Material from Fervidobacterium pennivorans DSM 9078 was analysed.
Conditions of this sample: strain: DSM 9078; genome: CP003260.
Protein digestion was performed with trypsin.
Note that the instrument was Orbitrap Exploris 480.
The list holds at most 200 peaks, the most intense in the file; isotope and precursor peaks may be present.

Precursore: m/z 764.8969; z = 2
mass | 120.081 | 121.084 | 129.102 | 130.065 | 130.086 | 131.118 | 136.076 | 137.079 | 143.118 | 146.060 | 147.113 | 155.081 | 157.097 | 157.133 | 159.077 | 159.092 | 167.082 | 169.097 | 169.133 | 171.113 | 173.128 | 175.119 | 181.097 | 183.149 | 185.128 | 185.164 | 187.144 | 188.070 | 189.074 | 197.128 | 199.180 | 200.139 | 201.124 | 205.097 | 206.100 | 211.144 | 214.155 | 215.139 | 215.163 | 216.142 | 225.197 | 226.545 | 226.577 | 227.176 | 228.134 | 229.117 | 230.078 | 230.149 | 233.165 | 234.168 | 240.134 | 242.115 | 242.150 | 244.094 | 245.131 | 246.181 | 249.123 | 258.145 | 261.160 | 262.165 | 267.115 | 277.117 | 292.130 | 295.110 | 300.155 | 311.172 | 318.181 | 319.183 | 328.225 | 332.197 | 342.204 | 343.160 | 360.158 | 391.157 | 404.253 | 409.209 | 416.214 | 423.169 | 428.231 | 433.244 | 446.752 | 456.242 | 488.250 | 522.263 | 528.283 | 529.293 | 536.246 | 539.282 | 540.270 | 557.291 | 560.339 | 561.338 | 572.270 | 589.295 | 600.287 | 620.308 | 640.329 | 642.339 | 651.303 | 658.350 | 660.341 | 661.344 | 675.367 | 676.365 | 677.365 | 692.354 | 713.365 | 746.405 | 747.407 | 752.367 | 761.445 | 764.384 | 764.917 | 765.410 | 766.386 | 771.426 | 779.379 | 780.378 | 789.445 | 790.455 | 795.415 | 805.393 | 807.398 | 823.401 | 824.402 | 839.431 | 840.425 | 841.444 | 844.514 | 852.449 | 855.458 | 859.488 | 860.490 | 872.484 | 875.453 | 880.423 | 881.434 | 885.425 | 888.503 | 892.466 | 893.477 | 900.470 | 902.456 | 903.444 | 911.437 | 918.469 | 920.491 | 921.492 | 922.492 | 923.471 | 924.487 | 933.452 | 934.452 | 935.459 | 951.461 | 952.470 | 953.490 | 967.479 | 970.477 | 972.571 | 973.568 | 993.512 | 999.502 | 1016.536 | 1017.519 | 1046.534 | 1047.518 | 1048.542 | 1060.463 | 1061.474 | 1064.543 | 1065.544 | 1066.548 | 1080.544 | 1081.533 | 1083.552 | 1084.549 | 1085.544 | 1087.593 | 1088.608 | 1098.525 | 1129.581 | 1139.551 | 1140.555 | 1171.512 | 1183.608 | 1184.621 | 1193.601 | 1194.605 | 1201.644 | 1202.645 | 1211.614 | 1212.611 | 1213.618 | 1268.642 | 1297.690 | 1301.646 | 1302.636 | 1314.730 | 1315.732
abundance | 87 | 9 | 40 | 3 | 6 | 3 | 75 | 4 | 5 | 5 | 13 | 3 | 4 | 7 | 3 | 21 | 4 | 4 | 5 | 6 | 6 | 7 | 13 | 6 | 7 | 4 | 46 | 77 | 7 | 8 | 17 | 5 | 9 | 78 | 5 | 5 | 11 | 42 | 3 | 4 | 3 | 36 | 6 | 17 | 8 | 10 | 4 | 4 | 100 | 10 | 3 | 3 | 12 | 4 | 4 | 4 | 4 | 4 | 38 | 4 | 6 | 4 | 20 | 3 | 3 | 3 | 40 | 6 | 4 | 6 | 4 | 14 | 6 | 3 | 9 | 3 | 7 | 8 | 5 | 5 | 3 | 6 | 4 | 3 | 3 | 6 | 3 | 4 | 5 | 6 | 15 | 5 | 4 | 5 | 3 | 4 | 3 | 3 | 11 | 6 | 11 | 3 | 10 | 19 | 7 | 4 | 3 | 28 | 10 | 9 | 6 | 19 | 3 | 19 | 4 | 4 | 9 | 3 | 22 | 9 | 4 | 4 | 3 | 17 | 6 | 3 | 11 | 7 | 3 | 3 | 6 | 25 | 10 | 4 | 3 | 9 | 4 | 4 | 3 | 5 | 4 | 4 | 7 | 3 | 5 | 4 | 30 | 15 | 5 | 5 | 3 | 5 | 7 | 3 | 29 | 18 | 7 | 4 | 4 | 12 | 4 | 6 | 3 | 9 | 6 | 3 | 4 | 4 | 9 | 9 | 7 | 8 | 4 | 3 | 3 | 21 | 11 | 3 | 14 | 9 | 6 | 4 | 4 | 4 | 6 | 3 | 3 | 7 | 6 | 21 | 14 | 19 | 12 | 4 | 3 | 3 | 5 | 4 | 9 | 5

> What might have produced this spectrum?
FIATKDIMYQIW
How sure: confident
Lower-ranked matches: none

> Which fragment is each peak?
a2: 233.165
imm(F): 120.081
y1: 205.097
imm(Y): 136.076
y2: 318.181
b2: 261.160
b8: 920.491
b7: 789.445
b9: 1083.552
imm(W): 159.092
b6: 676.365
b10: 1211.614
b8 13C: 921.492
b10 13C: 1212.611
b9 13C: 1084.549
a2 13C: 234.168
b7 13C: 790.455
imm(F) 13C: 121.084
b9-H2O: 1065.544
internal MYQ: 423.169
internal ATKD: 416.214
b6 13C: 677.365
b10-H2O: 1193.601
y2 13C: 319.183
internal DIM: 360.158
b10-H2O 13C: 1194.605
b6-H2O: 658.350
b3: 332.197
y8-NH3(2+): 540.270
y1 13C: 206.100
y3-H2O: 428.231
b8 13C2: 922.492
b4: 433.244
b2 13C: 262.165
internal KDIM: 488.250
b9-H2O 13C: 1066.548
b10 13C2: 1213.618
imm(Y) 13C: 137.079
y10: 1268.642
b9 13C2: 1085.544

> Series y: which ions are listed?
y1, y2 and y10.

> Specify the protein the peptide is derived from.
Maltose-binding periplasmic protein (Ferpe_0984, H9UC51), residues 304 to 315.

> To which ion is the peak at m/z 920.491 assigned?
For m/z 920.491, the assignment is b8: the first 8 residues (FIATKDIM), charge 1+.